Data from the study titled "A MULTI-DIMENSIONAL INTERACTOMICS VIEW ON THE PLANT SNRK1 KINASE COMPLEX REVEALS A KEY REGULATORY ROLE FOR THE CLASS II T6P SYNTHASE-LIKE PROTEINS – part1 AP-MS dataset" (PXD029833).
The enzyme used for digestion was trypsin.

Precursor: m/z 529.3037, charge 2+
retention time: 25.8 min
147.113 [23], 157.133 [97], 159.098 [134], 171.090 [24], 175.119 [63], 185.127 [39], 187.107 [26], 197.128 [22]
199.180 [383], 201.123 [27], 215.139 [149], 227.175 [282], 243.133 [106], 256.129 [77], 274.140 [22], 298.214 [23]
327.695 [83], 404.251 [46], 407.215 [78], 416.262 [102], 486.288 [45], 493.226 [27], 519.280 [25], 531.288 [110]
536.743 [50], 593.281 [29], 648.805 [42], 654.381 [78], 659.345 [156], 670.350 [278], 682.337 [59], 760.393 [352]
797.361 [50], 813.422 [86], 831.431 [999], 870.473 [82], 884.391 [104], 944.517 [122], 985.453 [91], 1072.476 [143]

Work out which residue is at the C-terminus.
Arginine, R.

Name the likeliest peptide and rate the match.
LLATQDQLR
Conf.: 99%
Other contenders: -

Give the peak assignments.
831.431: y(7)
199.180: a(2)
760.393: y(6)
227.175: b(2)
659.345: y(5)
944.517: y(8)
531.288: y(4)
416.262: y(3)
157.133: internal-LA-28
813.422: y(7)-18
407.215: y(7)-18^2
175.119: y(1)
185.127: internal-LA
298.214: b(3)

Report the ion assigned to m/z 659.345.
The identity of the m/z 659.345 peak is y(5): the last 5 residues (QDQLR), charge 1+.

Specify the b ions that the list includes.
b2 and b3.

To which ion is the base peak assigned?
It is y(7) at m/z 831.431: the last 7 residues (ATQDQLR), charge 1+.